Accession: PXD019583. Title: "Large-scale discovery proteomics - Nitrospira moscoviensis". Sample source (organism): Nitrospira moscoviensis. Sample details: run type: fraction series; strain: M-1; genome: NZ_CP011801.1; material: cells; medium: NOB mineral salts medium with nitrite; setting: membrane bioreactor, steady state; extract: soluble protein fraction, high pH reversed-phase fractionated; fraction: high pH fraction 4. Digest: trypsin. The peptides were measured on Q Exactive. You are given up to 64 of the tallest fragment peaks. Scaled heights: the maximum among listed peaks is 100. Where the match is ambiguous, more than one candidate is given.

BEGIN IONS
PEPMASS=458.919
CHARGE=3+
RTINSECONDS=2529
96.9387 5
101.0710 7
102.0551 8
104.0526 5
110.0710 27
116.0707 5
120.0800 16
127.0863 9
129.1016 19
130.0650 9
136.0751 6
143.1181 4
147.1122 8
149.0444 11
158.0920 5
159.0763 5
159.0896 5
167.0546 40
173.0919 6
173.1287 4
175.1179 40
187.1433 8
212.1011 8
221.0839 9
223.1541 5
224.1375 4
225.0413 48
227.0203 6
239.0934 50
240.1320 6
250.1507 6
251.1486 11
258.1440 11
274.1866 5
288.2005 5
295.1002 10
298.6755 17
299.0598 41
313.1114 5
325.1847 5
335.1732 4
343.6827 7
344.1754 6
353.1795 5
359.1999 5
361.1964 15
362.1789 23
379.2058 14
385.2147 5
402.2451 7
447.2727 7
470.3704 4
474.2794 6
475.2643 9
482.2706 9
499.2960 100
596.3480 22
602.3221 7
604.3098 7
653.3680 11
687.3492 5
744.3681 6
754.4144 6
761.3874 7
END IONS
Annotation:
mz,ion
101.0710,a1
102.0551,imm(E)
110.0710,imm(H)
158.0920,y1-NH3
159.0763,internal TG
175.1179,y1
212.1011,internal PN
223.1541,internal LH-CO
224.1375,b2-H2O
250.1507,y4++
251.1486,internal LH
288.2005,y2
298.6755,y5++
325.1847,internal PNL
353.1795,b6-NH3++
361.1964,b3-H2O
362.1789,b3-NH3
379.2058,b3
385.2147,y3-NH3
402.2451,y3
474.2794,b4-H2O
475.2643,b4-NH3
482.2706,y4-NH3
499.2960,y4
596.3480,y5
604.3098,b5-NH3
653.3680,y6
754.4144,y7
761.3874,b7-H2O
Putative IDs: {"QLHLETGPPNLR": 0.99}
Formula: C60H99N19O18; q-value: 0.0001; Protein: CTP synthase (pyrG, A0A0K2GFH0); Protein positions: 262-273; Species: Nitrospira moscoviensis; Order not shown by the fragments: Q1-H3, L4-E5